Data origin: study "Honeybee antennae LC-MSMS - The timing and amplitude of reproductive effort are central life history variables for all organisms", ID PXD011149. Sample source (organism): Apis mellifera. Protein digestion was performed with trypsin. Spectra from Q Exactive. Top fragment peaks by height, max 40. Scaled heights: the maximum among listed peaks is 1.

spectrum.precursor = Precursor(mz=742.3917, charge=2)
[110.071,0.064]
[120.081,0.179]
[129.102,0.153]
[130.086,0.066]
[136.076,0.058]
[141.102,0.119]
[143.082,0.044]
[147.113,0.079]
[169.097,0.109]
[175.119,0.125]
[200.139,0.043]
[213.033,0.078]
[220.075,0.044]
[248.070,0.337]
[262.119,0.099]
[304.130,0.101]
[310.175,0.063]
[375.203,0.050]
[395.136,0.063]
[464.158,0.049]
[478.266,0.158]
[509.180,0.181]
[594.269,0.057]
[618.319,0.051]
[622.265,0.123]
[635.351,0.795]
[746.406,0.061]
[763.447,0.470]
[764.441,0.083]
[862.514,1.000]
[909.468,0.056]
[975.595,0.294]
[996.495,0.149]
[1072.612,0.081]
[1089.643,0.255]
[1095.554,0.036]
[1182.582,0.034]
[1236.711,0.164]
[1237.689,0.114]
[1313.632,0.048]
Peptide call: SC(cam)FNIVKPSLYR (99%)
Chemical formula: C67H106N18O18S
Calculated mass: 1482.7653 Da
Precursor error: +2.4 ppm
Intensity explained: 72%
Backbone bonds with an ion: 7 of 11
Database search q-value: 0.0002
Protein match: Apolipophorins (LOC408961, A0A7M7SQ18)
Protein positions: 3003-3014
Neutral mass: 1482.769 Da
Order not fixed by the main ion series: S1-C2, P8-Y11
Fragment assignments: 120.08 (immonium F); 136.08 (immonium Y); 175.12 (y1); 220.08 (a2); 248.07 (b2); 262.12 (internal FN); 375.20 (internal FNI); 395.14 (b3); 509.18 (b4); 594.27 (a5); 618.32 (y5-NH3); 622.27 (b5); 635.35 (y5); 763.45 (y6); 862.51 (y7); 975.60 (y8); 1072.61 (y9-NH3); 1089.64 (y9); 1236.71 (y10)